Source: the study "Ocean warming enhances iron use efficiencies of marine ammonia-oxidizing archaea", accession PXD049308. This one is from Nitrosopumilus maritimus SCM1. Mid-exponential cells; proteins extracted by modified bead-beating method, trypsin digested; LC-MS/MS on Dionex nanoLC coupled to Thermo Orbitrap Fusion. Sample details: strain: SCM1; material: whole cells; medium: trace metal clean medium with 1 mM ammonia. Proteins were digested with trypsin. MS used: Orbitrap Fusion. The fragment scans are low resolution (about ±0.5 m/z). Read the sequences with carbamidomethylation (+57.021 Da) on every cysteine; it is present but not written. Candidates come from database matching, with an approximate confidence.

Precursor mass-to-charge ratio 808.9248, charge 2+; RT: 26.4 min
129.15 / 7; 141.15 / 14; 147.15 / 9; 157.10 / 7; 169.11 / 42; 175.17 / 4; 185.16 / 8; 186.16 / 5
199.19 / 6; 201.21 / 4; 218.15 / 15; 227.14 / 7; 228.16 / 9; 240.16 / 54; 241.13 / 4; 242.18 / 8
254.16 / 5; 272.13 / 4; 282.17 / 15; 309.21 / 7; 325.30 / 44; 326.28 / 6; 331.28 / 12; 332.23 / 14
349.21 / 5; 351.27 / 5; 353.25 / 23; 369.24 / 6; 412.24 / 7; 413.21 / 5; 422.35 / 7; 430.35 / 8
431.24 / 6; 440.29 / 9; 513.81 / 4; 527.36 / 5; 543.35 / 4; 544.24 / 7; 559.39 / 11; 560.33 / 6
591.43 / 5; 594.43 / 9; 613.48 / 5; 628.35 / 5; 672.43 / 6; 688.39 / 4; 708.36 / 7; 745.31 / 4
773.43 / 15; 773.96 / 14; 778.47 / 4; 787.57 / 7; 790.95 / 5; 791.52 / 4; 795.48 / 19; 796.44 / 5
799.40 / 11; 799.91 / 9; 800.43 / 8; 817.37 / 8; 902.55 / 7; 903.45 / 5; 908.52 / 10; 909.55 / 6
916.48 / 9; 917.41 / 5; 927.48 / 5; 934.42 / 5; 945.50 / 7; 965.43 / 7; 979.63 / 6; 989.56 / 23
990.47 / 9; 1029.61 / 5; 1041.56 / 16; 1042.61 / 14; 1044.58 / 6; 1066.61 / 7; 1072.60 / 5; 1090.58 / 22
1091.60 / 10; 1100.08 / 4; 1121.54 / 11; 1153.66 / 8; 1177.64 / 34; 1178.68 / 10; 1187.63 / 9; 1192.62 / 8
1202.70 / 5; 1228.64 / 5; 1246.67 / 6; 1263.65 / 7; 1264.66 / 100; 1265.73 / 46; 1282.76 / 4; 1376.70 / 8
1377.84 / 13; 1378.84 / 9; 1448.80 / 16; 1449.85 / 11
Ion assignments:
147.15 y1
218.15 y2
331.28 y3
430.35 y4
559.39 y5
672.43 y6
787.57 y7
902.55 y8
989.56 y9
1090.58 y10
1177.64 y11
1264.66 y12
1377.84 y13
1448.80 y14
773.43 y15 2+
169.11 b2
240.16 b3
353.25 b4
440.29 b5
527.36 b6
628.35 b7
945.50 b10
1187.63 b12
129.15 y1-H2O
201.21 y2-NH3
1072.60 y10-H2O
1246.67 y12-H2O
422.35 b5-H2O
927.48 b10-H2O
141.15 a2
325.30 a4
799.91 p-H2O 2+
903.45 y8 isotope
990.47 y9 isotope
1091.60 y10 isotope
1178.68 y11 isotope
1265.73 y12 isotope
1378.84 y13 isotope
1449.85 y14 isotope
Candidate sequences: {"APAISSTSDDIEVLAK": "99%"}
Chemical formula: C69H117N17O27 | Mass error: +2.8 ppm | Backbone bonds with an ion: 15 of 15 | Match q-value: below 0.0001 | Taxon: Nitrosopumilus maritimus | Precursor neutral mass: 1615.835 Da